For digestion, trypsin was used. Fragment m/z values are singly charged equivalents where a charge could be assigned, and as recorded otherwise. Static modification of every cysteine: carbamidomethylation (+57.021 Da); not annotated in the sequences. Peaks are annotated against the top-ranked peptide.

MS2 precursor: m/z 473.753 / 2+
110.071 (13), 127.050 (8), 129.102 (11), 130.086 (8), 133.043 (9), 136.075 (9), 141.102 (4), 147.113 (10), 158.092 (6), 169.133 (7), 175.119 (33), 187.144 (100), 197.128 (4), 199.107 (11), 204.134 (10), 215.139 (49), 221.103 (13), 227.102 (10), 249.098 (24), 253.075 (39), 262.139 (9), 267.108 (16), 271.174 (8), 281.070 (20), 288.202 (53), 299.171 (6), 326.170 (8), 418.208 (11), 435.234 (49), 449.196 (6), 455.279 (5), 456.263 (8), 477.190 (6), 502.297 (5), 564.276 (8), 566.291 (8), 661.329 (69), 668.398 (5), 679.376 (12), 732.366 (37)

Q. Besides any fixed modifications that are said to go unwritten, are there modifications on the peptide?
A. Negative.

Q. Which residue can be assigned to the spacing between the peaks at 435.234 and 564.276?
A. The separation is 129.042, consistent with glutamate (E) at residue mass 129.043.

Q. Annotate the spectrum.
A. 136.075 = Y immonium, 158.092 = y1-NH3, 175.119 = y1, 187.144 = a2, 197.128 = b2-H2O, 199.107 = int PE-CO, 215.139 = b2, 227.102 = int PE, 418.208 = y3-NH3, 435.234 = y3, 564.276 = y4, 661.329 = y5, 732.366 = y6

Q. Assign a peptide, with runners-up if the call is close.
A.
1) TLAPEPYR - 0.99